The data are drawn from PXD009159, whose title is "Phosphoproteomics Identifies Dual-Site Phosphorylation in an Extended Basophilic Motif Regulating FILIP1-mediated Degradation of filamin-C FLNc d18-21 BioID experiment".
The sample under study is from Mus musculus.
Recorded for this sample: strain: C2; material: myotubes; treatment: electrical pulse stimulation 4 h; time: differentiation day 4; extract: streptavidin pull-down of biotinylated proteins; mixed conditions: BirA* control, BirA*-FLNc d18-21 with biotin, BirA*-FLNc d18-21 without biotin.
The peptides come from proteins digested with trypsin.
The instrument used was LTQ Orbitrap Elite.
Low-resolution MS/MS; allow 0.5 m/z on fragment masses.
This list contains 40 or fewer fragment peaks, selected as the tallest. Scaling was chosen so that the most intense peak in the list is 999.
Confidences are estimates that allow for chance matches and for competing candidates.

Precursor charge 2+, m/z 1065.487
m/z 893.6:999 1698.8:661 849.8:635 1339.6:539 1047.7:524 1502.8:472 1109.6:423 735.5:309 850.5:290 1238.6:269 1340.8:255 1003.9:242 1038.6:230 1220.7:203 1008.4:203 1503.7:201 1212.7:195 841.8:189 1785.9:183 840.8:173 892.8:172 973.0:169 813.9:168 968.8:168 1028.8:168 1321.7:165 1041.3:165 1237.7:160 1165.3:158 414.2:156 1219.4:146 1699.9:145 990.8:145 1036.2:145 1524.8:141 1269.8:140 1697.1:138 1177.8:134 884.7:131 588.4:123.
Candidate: SWASPVYTETDGTFSSTQR[Label:13C(6)15N(4)], probability 99%
Modified residues: a heavy SILAC label on R19
Matched intensity: 60%
Cleavages seen: 10 of 18
Source protein: LIM domain only 7 (Lmo7, A0AAQ4VMW3)
Residues: 290-308
Organism: Mus musculus
Precursor neutral mass: 2128.959 Da
Order not fixed by the main ion series: S1-A3, P5-V6, G12-T13, S15-R19
Peak identities: b4-H2O+ or y3+ at 414.2, y5+ at 588.4, y6+ at 735.5, y15++ at 849.8, y16-H2O++ at 884.7, y8+ at 893.6, y9+ at 1008.4, y10+ at 1109.6, b11+ at 1237.7, y11+ at 1238.6, y12-H2O+ at 1321.7, y12+ at 1339.6, y12+ iso1 at 1340.8, y13+ at 1502.8, y13+ iso1 at 1503.7, b14-H2O+ at 1524.8, y15+ at 1698.8, y15+ iso1 at 1699.9, y16+ at 1785.9